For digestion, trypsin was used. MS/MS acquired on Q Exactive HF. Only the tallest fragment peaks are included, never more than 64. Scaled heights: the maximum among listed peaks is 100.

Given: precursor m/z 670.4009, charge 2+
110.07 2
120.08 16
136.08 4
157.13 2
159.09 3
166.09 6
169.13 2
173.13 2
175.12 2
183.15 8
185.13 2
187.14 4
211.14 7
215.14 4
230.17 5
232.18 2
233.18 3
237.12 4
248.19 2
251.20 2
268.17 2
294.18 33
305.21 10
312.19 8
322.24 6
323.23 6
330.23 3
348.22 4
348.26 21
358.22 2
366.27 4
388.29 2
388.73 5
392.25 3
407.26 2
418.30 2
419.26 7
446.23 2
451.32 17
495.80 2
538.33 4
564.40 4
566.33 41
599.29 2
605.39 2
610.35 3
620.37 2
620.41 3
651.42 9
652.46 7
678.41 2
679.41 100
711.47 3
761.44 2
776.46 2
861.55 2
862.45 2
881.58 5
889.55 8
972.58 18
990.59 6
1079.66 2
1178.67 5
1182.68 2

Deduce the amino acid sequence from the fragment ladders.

The precursor appears at m/z 670.4009 with charge 2+; its neutral mass is 1338.787 Da.

b ladder, starting at 1.007 for a proton, read from the N-terminus:
b1 419.26: +418.25 = N with the terminal +304.21
b2 566.33: +147.07 = F
b3 679.41: +113.08 = L/I
b4 776.46: +97.05 = P
b5 889.55: +113.09 = L/I
b6 990.59: +101.04 = T
Remaining mass between the last b ion and MH+ - H2O: 331.19 = a stretch of undetermined residues

Putting the steps together: (+304.21)-NFLPLT[gap 331.19]. This is not a full sequence. L is written for L/I.

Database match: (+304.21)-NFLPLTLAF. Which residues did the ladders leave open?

331.19: LAF, 331.190 by calculation
The peptide's calculated mass is 1338.787 Da.

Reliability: 99%
Matched peaks:
m/z 166.09: y1
m/z 237.12: y2
m/z 419.26: b1
m/z 566.33: b2
m/z 679.41: b3
m/z 776.46: b4
m/z 889.55: b5
m/z 990.59: b6
m/z 972.58: b6-H2O
m/z 538.33: a2
m/z 651.42: a3
m/z 861.55: a5
m/z 157.13: LA-CO internal
m/z 183.15: LP-CO internal
m/z 185.13: LA internal
m/z 187.14: LT-CO internal
m/z 211.14: LP internal
m/z 215.14: LT internal
m/z 294.18: PLT-H2O internal
m/z 312.19: PLT internal
m/z 120.08: immonium F
m/z 305.21: cleaved tag